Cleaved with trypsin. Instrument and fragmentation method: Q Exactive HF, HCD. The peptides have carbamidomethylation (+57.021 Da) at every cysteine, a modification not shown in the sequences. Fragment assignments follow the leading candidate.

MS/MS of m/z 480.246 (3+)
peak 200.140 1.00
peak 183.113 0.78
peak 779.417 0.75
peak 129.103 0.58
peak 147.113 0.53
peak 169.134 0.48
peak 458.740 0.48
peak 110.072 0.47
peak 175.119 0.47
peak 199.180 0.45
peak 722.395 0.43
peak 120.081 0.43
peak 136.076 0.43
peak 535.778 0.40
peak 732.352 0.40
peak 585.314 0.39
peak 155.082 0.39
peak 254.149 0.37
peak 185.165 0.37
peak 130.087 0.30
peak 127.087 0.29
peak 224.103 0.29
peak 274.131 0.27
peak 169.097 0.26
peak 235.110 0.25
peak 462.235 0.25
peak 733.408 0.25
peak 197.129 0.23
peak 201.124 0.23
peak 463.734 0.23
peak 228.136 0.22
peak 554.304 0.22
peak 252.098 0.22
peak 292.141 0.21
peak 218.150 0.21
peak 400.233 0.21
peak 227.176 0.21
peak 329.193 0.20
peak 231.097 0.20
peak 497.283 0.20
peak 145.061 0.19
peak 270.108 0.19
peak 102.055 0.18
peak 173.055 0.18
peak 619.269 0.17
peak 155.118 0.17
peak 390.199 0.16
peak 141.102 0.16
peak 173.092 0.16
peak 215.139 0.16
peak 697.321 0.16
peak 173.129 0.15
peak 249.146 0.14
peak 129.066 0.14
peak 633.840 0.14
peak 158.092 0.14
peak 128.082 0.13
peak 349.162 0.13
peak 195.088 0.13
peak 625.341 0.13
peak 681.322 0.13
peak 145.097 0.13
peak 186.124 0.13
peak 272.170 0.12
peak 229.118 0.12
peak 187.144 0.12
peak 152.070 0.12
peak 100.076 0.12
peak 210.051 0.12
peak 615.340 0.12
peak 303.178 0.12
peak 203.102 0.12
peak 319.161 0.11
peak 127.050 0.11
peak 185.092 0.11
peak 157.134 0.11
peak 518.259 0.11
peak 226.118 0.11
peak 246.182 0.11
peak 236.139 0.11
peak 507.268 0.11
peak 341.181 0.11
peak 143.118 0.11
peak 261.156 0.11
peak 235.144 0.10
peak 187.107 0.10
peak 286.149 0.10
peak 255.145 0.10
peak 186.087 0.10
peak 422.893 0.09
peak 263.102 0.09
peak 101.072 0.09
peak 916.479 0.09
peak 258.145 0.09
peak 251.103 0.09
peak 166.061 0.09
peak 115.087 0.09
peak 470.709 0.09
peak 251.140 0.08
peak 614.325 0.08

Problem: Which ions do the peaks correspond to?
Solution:
110.072 imm H
145.061 a(2)
158.092 y(1)-NH3
173.055 b(2)
175.119 y(1)
226.118 GPA internal
249.146 y(5)^2
252.098 b(3)-H2O
254.149 GPV internal
255.145 y(2)-NH3
270.108 b(3)
272.170 y(2)
292.141 GPH internal
329.193 y(3)
349.162 GPHG internal
400.233 y(4)
422.893 y(14)^3
458.740 y(10)^2
497.283 y(5)
507.268 y(11)^2
535.778 y(12)^2
554.304 y(6)
585.314 y(13)^2
625.341 y(7)
633.840 y(14)^2
722.395 y(8)
779.417 y(9)
916.479 y(10)

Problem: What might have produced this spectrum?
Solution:
1) DGPVGPHGPAGPAGPR | 99%